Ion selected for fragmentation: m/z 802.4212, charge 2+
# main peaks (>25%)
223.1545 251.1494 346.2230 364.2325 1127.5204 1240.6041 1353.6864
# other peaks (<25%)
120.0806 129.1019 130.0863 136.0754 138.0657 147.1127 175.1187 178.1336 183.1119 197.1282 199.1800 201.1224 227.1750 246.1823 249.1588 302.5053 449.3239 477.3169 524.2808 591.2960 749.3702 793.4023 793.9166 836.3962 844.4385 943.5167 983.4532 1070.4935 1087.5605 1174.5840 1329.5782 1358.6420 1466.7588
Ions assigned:
147.11  y1 +K
246.18  y2 +V
591.30  y5 +SEE
749.37  y7 +SA
836.40  y8 +S
983.45  y9 +F
1070.49  y10 +S
1127.52  y11 +G
1240.60  y12 +L
1353.69  y13 +I
1466.76  y14 +I
251.15  b2 +HI
364.23  b3 +I
477.32  b4 +L
1358.64  b13
129.10  y1-H2O
130.09  y1-NH3
346.22  b3-H2O
223.15  a2
449.32  a4
793.40  parent-H2O²⁺
199.18  internal II-CO
227.18  internal II
120.08  Imm-F
Leading candidate: HIILGSFSSASEEVK - 99%
PTMs: none
Precursor mass error: +1.6 ppm
Explained intensity: 86%
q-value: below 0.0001
Precursor neutral mass: 1602.828 Da

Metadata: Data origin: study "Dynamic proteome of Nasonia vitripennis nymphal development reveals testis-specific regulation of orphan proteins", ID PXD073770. The sample material stems from Nasonia vitripennis. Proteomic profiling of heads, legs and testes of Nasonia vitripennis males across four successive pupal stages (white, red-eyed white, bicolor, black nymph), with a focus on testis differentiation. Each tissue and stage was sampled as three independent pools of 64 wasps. The protease here was trypsin. Instrument of acquisition: Q Exactive HF.